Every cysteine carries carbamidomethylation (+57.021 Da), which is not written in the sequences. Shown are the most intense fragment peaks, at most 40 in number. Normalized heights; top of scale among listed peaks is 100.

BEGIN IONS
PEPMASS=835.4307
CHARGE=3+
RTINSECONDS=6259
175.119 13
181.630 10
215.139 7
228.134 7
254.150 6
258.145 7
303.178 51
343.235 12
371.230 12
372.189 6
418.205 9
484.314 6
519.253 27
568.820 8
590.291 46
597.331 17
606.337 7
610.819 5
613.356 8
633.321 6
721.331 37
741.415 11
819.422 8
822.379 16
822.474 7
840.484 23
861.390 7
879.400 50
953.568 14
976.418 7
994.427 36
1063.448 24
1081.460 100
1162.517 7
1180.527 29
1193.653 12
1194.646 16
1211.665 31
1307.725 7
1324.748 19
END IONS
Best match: LTGVLEQVLNSGLVSDGTMATDQR (prob. 0.99)
PTMs: none; Formula: C104H178N30O39S; Monoisotopic mass: 2503.2588 Da; Error: +4.6 ppm; Intensity explained: 92%; Bonds covered: 19 of 23; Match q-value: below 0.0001; From protein: D-2-hydroxyglutarate dehydrogenase, mitochondrial (D2hgdh, G3H4W2); Protein positions: 368-391; Organism: Cricetulus griseus
What each peak is:
175.119,y_1
303.178,y_2
418.205,y_3
519.253,y_4
590.291,y_5
721.331,y_6
822.379,y_7
879.400,y_8
994.427,y_9
1081.460,y_10
1180.527,y_11
215.139,b_2
371.230,b_4
484.314,b_5
613.356,b_6
741.415,b_7
840.484,b_8
953.568,b_9
1211.665,b_12
1324.748,b_13
861.390,y_8-H2O
976.418,y_9-H2O
1063.448,y_10-H2O
1162.517,y_11-H2O
254.150,b_3-H2O
822.474,b_8-H2O
1193.653,b_12-H2O
1194.646,b_12-NH3
1307.725,b_13-NH3
343.235,a_4
228.134,internal QV
258.145,internal TGV
372.189,internal LNSG

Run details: Species sampled: Cricetulus griseus. Recorded for this sample: strain: CHO-K1GS (non-antibody producing); material: cell pellet; medium: CD FortiCHO with 4 mM L-glutamine; treatment: cycloheximide before harvest; dose: 100 µg/ml for 5 min; time: 96 h (exponential phase). The proteins were cleaved with trypsin. Data were collected with HCD fragmentation on Orbitrap Eclipse.